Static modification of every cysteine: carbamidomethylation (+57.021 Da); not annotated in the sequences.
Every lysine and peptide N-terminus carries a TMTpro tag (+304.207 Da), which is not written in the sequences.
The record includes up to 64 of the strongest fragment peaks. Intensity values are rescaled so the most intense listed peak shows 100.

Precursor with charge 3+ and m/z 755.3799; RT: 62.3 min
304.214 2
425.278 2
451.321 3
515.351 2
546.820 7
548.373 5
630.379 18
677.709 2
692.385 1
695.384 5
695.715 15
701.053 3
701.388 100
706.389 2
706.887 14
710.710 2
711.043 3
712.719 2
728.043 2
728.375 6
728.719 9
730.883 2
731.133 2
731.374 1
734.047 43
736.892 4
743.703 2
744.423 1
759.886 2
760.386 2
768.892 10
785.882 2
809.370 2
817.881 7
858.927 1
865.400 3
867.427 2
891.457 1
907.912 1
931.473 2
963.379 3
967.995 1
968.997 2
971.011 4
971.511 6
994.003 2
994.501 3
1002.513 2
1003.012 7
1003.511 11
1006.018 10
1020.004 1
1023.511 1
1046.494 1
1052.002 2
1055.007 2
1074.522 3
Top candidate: PLDNM[+15.9949]NS[+79.9663]NELERK
Probability correct: 0.99
Modified residues: oxidation on M5 and phosphorylation on S7 | Formula: C79[13C]14H157N22[15N]4O34PS | Bonds covered: 8 of 12 | Neutral mass: 2263.118 Da | Residues whose order the peaks leave open: P1-L2, N6-S7, N8-E9, L10-E11
Assigned peaks: 304.214 [y2(2+)]; 425.278 [y4(2+)]; 451.321 [y1]; 515.351 [b2]; 546.820 [y6(2+)]; 630.379 [b3]; 734.047 [prec-CH4SO(3+)]; 744.423 [b4]; 768.892 [y10-H3PO4(2+)]; 785.882 [y10-CH4SO(2+)]; 809.370 [y10-NH3(2+)]; 817.881 [y10(2+)]; 891.457 [b5]; 1074.522 [b7-H3PO4]

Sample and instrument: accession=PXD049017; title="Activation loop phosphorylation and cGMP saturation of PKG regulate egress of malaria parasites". The origin of the sample is Plasmodium falciparum 3D7. Proteins were subjected to digestion with trypsin. Fragment spectra were generated by CID and measured on Orbitrap Eclipse.